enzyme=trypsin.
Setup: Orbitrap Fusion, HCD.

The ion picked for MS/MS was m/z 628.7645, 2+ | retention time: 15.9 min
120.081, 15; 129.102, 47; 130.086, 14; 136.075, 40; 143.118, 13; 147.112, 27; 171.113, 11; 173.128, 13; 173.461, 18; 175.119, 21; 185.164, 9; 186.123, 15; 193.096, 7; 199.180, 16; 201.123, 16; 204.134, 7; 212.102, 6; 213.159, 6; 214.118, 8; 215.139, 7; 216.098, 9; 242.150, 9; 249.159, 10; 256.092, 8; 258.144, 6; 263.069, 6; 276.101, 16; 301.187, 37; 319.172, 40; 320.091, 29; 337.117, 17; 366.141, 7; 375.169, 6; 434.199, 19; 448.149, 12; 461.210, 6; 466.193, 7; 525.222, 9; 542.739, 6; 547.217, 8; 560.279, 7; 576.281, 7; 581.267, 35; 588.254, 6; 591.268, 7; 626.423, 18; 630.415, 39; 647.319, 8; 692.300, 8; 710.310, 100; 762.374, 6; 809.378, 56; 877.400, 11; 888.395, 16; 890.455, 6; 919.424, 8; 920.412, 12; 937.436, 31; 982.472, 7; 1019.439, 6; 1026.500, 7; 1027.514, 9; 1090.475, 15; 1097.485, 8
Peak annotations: 120.08 is imm F; 175.12 is y1; 256.09 is b3-CH4SO; 319.17 is y3; 320.09 is b3; 375.17 is internal M[Oxidation]QV; 434.20 is y4; 448.15 is b4; 542.74 is y9++; 547.22 is b5; 581.27 is y5; 692.30 is y6-H2O; 710.31 is y6; 809.38 is y7; 919.42 is y8-H2O; 920.41 is y8-NH3; 937.44 is y8
Likeliest peptide: GDM[Oxidation]QVEFDGSR
ID confidence: 0.99
PTMs: oxidation on M3 | Calculated monoisotopic mass: 1255.5139 Da | Mass error: +0.4 ppm | Explained intensity: 41% | Cleavages seen: 8 of 10 | Order not shown by the fragments: G1-D2, G9-S10